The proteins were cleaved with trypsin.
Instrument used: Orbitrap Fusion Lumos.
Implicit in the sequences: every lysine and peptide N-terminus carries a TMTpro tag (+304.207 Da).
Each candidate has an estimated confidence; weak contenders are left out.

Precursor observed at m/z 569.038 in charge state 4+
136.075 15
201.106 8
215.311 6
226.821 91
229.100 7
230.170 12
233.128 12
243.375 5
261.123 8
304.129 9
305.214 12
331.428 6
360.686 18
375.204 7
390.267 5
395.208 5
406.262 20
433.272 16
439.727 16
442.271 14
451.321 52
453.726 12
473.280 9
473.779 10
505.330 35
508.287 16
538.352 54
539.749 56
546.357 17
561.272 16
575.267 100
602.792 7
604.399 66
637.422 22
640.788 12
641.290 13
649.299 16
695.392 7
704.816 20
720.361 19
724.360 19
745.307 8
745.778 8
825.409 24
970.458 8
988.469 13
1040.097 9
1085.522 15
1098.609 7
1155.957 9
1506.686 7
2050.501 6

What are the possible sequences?
HYDWN(deam)GAMQPMVSK
Match confidence: highly likely

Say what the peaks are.
451.321 -> y1, 538.352 -> y2, 637.422 -> y3, 442.271 -> b1, 720.361 -> b3, 360.686 -> b3^2, 453.726 -> b4^2, 539.749 -> b6^2, 575.267 -> b7^2, 640.788 -> b8^2, 704.816 -> b9^2, 201.106 -> int. PM-28, 229.100 -> int. PM, 136.075 -> immonium Y, 305.214 -> whole tag, 641.290 -> b8^2 13C